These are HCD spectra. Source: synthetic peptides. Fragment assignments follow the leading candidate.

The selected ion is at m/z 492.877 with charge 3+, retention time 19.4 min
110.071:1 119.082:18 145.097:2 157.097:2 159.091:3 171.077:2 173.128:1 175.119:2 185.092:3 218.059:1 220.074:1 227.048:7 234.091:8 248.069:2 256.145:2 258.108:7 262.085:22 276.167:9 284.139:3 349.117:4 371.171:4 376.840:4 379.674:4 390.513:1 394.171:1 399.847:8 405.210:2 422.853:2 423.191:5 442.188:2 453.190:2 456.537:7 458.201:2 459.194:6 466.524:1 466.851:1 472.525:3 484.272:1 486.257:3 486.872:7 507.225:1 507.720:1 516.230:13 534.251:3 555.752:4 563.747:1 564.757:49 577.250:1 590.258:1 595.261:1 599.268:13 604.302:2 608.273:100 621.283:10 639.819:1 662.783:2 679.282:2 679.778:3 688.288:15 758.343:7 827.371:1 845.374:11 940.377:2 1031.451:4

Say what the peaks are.
H immonium = 110.071, int(SP-CO) = 157.097, W immonium = 159.091, y1 = 175.119, int(SP) = 185.092, int(C[Carbamidomethyl]S-CO) = 220.074, a2 = 234.091, int(C[Carbamidomethyl]S) = 248.069, int(PW-CO) = 256.145, b2 = 262.085, y2 = 276.167, int(PW) = 284.139, b3 = 349.117, int(SPW) = 371.171, y9³⁺ = 376.840, y6²⁺ = 379.674, y3 = 405.210, y7²⁺ = 423.191, int(SPWS) = 458.201, y11³⁺ = 459.194, p-H2O³⁺ = 486.872, y8-H2O²⁺ = 507.225, y8-NH3²⁺ = 507.720, y8²⁺ = 516.230, y4 = 534.251, y9-H2O²⁺ = 555.752, y9²⁺ = 564.757, int(PWSHS) = 595.261, y10-H2O²⁺ = 599.268, y10²⁺ = 608.273, y5 = 621.283, y11-H2O²⁺ = 679.282, y11-NH3²⁺ = 679.778, y11²⁺ = 688.288, y6 = 758.343, y7-H2O = 827.371, y7 = 845.374, y8 = 1031.451

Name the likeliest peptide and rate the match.
TC[Carbamidomethyl]SPWSHSEETR
Confidence: secure, 99%